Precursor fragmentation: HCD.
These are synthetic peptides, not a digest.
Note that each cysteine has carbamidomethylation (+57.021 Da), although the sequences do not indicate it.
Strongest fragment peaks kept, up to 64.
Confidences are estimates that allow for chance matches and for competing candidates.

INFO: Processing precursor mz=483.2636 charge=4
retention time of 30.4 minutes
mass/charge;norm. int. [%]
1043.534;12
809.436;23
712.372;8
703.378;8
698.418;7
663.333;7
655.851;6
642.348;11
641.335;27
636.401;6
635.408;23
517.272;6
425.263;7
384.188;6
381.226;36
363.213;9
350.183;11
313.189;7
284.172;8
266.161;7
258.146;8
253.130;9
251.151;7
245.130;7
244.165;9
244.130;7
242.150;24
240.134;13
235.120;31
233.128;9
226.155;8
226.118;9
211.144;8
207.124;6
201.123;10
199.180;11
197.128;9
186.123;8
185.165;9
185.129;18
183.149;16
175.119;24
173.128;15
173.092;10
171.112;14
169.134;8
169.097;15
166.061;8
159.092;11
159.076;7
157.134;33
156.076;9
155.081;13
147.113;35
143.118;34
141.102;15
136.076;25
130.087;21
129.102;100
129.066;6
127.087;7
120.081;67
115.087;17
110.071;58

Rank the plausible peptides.
LAGLAADKFPHPAPYPHK
Certainty: 99%

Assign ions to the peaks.
110.071 [Imm-H], 120.081 [Imm-F], 129.102 [y1-H2O+], 130.087 [y1-NH3+], 136.076 [Imm-Y], 147.113 [y1+], 157.134 [a2+], 185.129 [b2+], 242.150 [b3+], 266.161 [y2-H2O+], 284.172 [y2+], 313.189 [internal-AGLA], 363.213 [y3-H2O+], 381.226 [y3+], 517.272 [b15+++], 641.335 [y5+], 712.372 [y6+], 809.436 [y7+], 1043.534 [y9+]

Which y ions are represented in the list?
y1, y2, y3, y5, y6, y7 and y9.

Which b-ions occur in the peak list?
b2, b3 and b15.